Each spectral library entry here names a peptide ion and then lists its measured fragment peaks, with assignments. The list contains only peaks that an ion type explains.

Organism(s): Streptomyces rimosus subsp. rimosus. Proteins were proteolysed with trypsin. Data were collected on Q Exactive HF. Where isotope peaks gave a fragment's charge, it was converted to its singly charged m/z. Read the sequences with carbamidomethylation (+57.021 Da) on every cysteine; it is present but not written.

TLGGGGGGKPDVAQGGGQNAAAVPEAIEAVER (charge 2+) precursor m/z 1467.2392
<474.2677, 4> = y4
<539.2594, 2> = b8-H2O
<603.3105, 3> = y5
<685.3627, 5> = b9
<787.4310, 4> = y7
<897.4431, 5> = b11
<996.5103, 4> = b12
<1013.5271, 39> = y9
<1067.5503, 2> = b13
<1112.5964, 6> = y10
<1183.6331, 5> = y11
<1195.6071, 3> = b14
<1254.6693, 4> = y12
<1325.7039, 2> = y13
<1439.7539, 3> = y14
<1458.2410, 2> = precursor-H2O^2
<1624.8231, 2> = y16
<1679.8138, 1> = b20
<1681.8458, 2> = y17
<1738.8726, 8> = y18
<1750.8481, 2> = b21
<1821.8943, 4> = b22
<1866.9349, 2> = y19
<1903.9220, 2> = b23-NH3
<1920.9556, 14> = b23
<1937.9742, 8> = y20
<2037.0372, 3> = y21
<2249.1003, 24> = y23
<2719.3408, 7> = y30
<2933.4641, 100> = precursor
ID confidence: 99%

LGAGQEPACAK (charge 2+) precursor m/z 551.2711
<84.0817, 53> = imm K-NH3
<86.0973, 98> = imm L/I
<101.0717, 20> = imm Q
<129.0667, 10> = internal-GA
<129.1029, 75> = y1-H2O
<130.0869, 16> = y1-NH3
<143.1184, 21> = a2
<147.1132, 46> = y1
<171.1133, 63> = b2
<186.0878, 20> = internal-GQ
<218.1519, 10> = y2
<329.1285, 11> = internal-PAC
<378.1799, 19> = y3
<546.2729, 100> = y5
<657.3060, 21> = y6-H2O
<675.3126, 25> = y6
<860.4002, 22> = y8
<931.4413, 11> = y9
<988.4583, 24> = y10
ID confidence: 99%

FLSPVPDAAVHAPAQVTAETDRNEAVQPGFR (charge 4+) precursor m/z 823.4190
<233.1652, 18> = a2
<261.1594, 13> = b2
<284.1241, 3> = internal-PDA
<284.1599, 3> = internal-SPV
<348.1925, 4> = b3
<355.1618, 6> = internal-PDAA
<454.2296, 5> = internal-PDAAV
<591.2894, 6> = internal-PDAAVH
<845.9133, 3> = y15^2
<1173.6136, 6> = y10
<1197.1062, 4> = y22^2
<1589.7683, 2> = y14
<1645.8229, 24> = precursor^2
<1789.8865, 4> = y16
<1917.9332, 4> = y17
<1988.9886, 3> = y18
<2086.0320, 64> = y19
<2157.0710, 32> = y20
<2294.1289, 53> = y21
<2393.1904, 8> = y22
<2650.3066, 4> = y25
<2729.3494, 4> = y26-H2O
<2747.3518, 100> = y26
<2846.4202, 7> = y27
<2943.4678, 10> = y28
<3030.5056, 17> = y29
ID confidence: 99%